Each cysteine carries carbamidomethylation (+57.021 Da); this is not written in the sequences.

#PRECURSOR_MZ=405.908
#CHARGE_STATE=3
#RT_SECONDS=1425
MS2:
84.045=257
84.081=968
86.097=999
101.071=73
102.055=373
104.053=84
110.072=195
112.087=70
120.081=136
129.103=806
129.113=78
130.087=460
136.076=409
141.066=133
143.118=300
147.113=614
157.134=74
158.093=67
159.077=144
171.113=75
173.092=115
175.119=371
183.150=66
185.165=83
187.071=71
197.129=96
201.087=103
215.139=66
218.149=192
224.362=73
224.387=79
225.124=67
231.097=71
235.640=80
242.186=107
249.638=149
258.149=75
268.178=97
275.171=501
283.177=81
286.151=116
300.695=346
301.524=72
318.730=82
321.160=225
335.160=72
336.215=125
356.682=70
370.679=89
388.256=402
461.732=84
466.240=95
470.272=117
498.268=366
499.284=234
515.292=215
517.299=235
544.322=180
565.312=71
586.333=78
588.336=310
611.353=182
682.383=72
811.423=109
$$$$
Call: KRTELAELGAK
ID confidence: 99%
Monoisotopic mass: 1214.6983 Da; Bonds covered: 7 of 10; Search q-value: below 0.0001; Neutral mass: 1214.702 Da; Order taken from the database: K1-E4
Ions assigned: y1 = 147.113, y2 = 218.149, y3 = 275.171, y4 = 388.256, y5 = 517.299, y6 = 588.336, b4 = 515.292, b4^2+ = 258.149, y1-H2O = 129.103, y1-NH3 = 130.087, y5-H2O = 499.284, b2-NH3 = 268.178, b4-NH3 = 498.268, b4-NH3^2+ = 249.638, b5-NH3 = 611.353, b6-NH3 = 682.383, b7-NH3 = 811.423, internal LG-CO = 143.118, internal LG = 171.113, internal AE-CO = 173.092, internal AE = 201.087, internal TE = 231.097, imm E-H2O = 84.045, imm K-NH3 = 84.081, imm L/I = 86.097, imm E = 102.055, imm R-NH3 = 112.087, imm R = 129.113

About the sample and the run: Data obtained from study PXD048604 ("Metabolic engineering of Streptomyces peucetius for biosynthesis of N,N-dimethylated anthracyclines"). The sample comes from Streptomyces peucetius subsp. caesius. Digestion: trypsin. Instrument used: Q Exactive HF. Fragmentation used: HCD.